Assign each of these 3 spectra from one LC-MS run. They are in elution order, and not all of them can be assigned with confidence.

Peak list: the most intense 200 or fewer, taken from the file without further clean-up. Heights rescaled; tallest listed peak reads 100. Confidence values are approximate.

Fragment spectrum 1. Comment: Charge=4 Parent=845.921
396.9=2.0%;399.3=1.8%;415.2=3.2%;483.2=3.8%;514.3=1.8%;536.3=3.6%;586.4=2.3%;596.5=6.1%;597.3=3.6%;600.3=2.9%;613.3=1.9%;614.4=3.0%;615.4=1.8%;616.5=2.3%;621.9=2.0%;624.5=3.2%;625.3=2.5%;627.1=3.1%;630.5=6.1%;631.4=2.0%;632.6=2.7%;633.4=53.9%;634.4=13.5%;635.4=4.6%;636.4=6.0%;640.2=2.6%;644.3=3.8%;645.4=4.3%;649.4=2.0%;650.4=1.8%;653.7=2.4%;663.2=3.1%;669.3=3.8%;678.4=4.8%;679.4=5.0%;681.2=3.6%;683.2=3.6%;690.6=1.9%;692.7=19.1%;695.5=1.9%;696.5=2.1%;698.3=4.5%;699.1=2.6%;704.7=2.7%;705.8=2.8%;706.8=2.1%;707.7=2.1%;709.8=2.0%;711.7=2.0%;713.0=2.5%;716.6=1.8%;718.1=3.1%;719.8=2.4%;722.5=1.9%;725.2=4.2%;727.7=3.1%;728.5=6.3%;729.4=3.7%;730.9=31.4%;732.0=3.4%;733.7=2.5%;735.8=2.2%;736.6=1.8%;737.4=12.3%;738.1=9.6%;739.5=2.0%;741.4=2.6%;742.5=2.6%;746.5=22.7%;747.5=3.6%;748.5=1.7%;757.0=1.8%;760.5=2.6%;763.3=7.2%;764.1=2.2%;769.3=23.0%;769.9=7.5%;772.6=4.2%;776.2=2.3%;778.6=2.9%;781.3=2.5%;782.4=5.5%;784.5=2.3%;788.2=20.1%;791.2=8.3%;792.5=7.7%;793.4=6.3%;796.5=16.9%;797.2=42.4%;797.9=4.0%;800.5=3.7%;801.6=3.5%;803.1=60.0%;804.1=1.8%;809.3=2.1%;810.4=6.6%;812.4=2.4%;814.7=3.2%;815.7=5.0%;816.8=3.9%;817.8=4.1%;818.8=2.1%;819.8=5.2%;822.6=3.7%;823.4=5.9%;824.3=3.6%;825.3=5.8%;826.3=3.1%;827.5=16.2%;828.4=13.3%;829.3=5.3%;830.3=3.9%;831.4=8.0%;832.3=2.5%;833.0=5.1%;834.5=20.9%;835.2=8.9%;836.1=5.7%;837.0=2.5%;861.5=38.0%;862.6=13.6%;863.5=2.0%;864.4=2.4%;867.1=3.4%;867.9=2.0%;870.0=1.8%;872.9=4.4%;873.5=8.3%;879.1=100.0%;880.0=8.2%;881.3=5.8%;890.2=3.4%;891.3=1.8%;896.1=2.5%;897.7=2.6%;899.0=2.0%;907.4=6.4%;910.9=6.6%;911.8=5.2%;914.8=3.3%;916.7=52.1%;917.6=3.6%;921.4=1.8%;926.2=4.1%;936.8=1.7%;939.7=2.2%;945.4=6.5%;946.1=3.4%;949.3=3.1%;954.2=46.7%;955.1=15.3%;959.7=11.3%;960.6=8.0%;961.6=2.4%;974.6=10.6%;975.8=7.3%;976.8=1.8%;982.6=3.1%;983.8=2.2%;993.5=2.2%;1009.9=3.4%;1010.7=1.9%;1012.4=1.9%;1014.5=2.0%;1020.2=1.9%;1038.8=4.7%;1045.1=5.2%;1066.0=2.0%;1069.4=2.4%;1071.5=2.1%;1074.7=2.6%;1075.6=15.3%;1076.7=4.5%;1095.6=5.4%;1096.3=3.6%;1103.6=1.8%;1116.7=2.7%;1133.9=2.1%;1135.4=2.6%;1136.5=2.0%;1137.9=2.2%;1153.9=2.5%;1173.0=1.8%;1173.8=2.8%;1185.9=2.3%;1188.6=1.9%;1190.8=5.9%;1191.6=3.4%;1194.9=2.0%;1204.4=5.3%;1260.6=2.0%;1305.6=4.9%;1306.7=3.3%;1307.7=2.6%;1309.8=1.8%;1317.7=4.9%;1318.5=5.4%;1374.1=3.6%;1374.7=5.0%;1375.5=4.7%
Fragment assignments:
- 415.2: b3
- 536.3: y4
- 633.4: y5
- 634.4: y5 M+1
- 692.7: b18+++
- 730.9: b19+++
- 737.4: y13++
- 746.5: y6
- 747.5: y6 M+1
- 769.3: b20+++
- 803.1: b21+++
- 861.5: y7
- 862.6: y7 M+1
- 879.1: b23+++
- 916.7: b24+++
- 954.2: b16++
- 974.6: y8
- 1075.6: y9
- 1076.7: y9 M+1
Assignment: REEPQQQNTVSRHTSQPADDTLDIPTFLR selected as M+1
Confidence: possible, 40%
Other contenders: REEPQQ[Deamidated]QNTVSRHTSQPADDTLDIPTFLR - unlikely, 20%; REEPQ[Deamidated]QQNTVSRHTSQPADDTLDIPTFLR - unlikely, 15%; R[Deamidated]EEPQQQNTVSRHTSQPADDTLDIPTFLR - unlikely, 5%
Protein match: Cell division protein FtsZ (ftsZ, P17865)

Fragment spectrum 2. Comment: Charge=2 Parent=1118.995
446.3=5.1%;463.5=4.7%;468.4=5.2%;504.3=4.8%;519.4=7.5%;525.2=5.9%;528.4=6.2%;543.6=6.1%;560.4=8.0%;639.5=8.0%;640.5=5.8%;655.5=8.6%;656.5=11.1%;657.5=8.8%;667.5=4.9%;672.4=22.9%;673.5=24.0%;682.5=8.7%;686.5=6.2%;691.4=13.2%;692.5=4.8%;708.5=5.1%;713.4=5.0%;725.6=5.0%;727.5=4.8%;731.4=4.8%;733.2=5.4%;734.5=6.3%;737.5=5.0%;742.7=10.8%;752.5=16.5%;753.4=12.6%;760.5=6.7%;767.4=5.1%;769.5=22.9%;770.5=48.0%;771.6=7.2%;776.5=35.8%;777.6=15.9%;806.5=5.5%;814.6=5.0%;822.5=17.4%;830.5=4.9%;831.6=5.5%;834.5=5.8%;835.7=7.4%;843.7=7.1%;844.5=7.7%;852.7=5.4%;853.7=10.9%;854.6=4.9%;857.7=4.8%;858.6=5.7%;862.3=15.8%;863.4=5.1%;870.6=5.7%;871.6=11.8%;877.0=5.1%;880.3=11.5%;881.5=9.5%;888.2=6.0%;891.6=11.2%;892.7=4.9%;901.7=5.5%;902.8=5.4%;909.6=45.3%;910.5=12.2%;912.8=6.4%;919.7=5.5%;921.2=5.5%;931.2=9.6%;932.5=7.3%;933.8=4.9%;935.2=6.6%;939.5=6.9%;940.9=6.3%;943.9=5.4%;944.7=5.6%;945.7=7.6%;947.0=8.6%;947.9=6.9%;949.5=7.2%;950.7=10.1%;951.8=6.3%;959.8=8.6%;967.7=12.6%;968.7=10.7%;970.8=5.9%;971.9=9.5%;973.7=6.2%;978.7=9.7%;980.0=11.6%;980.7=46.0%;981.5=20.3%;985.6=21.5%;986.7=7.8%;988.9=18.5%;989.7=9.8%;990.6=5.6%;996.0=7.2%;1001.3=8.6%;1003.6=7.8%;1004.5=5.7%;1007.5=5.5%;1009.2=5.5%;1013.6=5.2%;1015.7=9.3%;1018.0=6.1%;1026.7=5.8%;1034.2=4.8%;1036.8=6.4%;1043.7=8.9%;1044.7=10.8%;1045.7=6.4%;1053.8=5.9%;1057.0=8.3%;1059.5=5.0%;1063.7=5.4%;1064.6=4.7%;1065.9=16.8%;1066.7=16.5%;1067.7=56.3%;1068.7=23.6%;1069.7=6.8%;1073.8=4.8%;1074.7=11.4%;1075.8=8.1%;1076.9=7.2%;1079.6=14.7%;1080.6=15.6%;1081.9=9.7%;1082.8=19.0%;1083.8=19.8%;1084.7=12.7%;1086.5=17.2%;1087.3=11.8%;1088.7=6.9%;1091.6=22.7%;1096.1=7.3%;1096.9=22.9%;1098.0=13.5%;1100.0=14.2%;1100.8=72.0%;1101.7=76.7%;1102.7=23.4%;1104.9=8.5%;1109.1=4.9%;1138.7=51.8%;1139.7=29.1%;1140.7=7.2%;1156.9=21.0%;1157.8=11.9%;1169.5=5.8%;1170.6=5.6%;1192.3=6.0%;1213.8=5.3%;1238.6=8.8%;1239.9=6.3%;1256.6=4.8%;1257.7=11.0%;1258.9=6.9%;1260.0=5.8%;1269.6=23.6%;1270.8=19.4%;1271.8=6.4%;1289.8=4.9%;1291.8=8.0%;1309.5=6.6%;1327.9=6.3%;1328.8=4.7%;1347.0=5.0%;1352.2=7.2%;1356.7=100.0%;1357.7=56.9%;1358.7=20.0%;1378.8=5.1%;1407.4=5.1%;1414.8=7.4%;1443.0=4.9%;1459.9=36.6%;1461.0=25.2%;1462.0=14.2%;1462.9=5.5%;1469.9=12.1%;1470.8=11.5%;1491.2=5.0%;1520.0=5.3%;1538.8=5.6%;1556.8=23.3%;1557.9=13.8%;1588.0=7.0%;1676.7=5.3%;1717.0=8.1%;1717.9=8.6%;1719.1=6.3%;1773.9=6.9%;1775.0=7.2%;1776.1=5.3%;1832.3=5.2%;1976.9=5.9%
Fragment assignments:
- 560.4: y5
- 673.5: y6-H2O
- 691.4: y6
- 692.5: y6 M+1
- 767.4: b7
- 822.5: y7
- 880.3: b8
- 891.6: y8-H2O
- 892.7: y8-H2O M+1
- 909.6: y8
- 910.5: y8 M+1
- 939.5: a9
- 949.5: b9-H2O
- 967.7: b9
- 980.7: y9
- 981.5: y9 M+1
- 1067.7: y10
- 1068.7: y10 M+1
- 1080.6: b10-H2O
- 1138.7: y11
- 1139.7: y11 M+1
- 1169.5: b11
- 1238.6: b12-H2O
- 1256.6: b12
- 1269.6: y12
- 1270.8: y12 M+1
- 1356.7: y13
- 1357.7: y13 M+1
- 1414.8: b14
- 1469.9: y14
- 1470.8: y14 M+1
- 1556.8: y15
- 1557.9: y15 M+1
- 1676.7: b16
- 1717.0: y16
- 1717.9: y16 M+1
- 1773.9: y17
- 1775.0: y17 M+1
- 1976.9: b19
Assignment: FEGEGC[Carbamidomethyl]SISMASASMMTQAIK selected as M+1
Confidence: confident, 99%
Other contenders: n/a
Cleavages seen: 14 of 20
Protein match: Zinc-dependent sulfurtransferase SufU (sufU, O32163)
Order taken from the database: F1-E4, T17-A19, I20-K21

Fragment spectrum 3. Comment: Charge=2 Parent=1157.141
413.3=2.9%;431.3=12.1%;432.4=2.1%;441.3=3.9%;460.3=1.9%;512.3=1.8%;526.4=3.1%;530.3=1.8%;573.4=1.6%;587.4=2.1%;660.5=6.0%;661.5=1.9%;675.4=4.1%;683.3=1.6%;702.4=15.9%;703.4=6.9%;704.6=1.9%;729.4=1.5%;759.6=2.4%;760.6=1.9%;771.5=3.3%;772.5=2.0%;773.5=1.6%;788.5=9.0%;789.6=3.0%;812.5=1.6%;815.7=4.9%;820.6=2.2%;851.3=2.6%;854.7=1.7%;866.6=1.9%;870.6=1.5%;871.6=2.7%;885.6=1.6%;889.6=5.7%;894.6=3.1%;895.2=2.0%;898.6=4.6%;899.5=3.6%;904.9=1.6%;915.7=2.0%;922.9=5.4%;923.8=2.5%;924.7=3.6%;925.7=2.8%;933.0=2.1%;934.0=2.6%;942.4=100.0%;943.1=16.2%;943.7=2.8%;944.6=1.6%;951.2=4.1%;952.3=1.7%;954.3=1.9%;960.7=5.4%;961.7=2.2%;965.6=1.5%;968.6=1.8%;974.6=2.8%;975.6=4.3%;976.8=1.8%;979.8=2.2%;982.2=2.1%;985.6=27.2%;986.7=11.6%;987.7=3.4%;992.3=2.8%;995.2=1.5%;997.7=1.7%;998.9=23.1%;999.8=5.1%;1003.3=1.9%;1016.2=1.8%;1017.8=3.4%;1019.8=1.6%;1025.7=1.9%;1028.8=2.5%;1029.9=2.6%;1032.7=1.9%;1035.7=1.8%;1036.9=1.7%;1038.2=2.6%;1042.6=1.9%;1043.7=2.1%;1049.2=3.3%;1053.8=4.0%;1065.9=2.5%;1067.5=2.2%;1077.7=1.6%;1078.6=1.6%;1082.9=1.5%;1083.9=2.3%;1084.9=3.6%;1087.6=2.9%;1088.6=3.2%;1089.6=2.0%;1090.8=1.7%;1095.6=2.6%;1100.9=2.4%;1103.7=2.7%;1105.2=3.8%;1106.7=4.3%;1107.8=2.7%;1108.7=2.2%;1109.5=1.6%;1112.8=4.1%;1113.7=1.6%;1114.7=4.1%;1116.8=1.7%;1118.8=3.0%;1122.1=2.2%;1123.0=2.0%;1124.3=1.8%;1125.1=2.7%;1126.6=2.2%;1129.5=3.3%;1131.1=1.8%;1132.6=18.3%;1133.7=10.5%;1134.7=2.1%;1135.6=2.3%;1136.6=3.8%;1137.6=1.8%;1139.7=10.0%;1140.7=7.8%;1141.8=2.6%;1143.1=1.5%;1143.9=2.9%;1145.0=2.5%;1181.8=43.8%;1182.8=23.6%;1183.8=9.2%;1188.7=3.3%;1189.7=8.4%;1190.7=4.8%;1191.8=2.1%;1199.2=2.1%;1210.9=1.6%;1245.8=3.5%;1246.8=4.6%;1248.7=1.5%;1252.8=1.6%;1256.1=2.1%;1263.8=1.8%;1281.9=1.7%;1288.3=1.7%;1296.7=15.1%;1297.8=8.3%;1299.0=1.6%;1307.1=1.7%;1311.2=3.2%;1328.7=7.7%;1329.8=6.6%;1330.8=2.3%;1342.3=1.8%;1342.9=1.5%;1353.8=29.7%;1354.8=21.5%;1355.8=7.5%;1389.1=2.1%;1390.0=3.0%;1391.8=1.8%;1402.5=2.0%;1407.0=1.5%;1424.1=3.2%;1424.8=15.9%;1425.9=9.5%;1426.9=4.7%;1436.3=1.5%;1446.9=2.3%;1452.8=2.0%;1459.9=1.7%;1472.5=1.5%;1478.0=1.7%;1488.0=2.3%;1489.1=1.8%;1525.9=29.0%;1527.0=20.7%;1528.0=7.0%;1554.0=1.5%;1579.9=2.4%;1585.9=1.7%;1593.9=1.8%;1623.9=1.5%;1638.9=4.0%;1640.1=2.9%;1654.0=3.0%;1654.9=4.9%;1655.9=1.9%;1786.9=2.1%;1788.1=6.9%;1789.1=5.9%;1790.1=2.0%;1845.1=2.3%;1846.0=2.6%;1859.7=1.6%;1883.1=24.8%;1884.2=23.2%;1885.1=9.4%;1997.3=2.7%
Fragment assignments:
- 413.3: b3-H2O
- 431.3: b3
- 432.4: b3 M+1
- 660.5: y6
- 661.5: y6 M+1
- 675.4: b5
- 759.6: y7
- 788.5: b6
- 789.6: b6 M+1
- 889.6: b7
- 942.4: y18++
- 960.7: b8
- 961.7: b8 M+1
- 985.6: y9
- 986.7: y9 M+1
- 998.9: y19++
- 1114.7: b10-H2O
- 1132.6: b10
- 1133.7: b10 M+1
- 1181.8: y11
- 1182.8: y11 M+1
- 1296.7: y12
- 1297.8: y12 M+1
- 1328.7: b12
- 1329.8: b12 M+1
- 1353.8: y13
- 1354.8: y13 M+1
- 1424.8: y14
- 1425.9: b13
- 1426.9: b13 M+1
- 1525.9: y15
- 1527.0: y15 M+1
- 1638.9: y16
- 1640.1: y16 M+1
- 1654.0: b15
- 1883.1: y18
- 1884.2: y18 M+1
Assignment: [Carbamidomethyl]-LFIPFITAGDPVPEVSIELAK
Confidence: likely, 70%
Other contenders: n/a

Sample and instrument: The sample derives from Bacillus subtilis subsp. subtilis str. 168. Cleaved with trypsin. Fragmentation = CID. MS2 resolution: low (0.5 m/z tolerance).